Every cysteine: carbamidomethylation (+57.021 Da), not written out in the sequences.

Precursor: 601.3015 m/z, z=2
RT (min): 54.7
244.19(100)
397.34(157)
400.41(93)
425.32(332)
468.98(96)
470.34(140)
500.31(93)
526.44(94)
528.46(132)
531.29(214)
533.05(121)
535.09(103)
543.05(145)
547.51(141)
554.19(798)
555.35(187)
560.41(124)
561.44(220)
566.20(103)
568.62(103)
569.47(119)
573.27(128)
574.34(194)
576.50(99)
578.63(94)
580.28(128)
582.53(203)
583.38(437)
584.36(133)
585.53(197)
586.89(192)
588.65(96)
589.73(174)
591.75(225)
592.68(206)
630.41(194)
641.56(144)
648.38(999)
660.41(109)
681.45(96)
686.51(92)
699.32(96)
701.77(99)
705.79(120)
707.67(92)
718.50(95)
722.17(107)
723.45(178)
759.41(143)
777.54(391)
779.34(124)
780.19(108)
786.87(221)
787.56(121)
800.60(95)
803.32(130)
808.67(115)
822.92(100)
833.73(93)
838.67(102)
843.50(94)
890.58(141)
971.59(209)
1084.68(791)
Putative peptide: (pyro)-QTVLESSDQLV
Probability: 99%
Chemical formula: C51H84N12O21 | Calculated monoisotopic mass: 1200.5874 Da | Error: +0.9 ppm | Taxon: Bacillus subtilis | Residues the ladder does not order: Q1-V3, S7-D8
Fragment ions: y5 at 561.44 | y6 at 648.38 | y7 at 777.54 | y8 at 890.58 | b4 at 425.32 | b6 at 641.56 | b8 at 843.50 | b9 at 971.59 | b10 at 1084.68 | y6-H2O at 630.41 | a4 at 397.34

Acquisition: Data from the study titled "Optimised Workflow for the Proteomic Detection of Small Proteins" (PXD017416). Sample from Bacillus subtilis subsp. subtilis str. 168. Experimental condition: strain: 168 trp+; material: cells (intracellular proteins); extract: Lys-C digest; method: LTQ Orbitrap Elite, CID. The data were collected using CID fragmentation. MS2 resolution: low (0.5 m/z tolerance).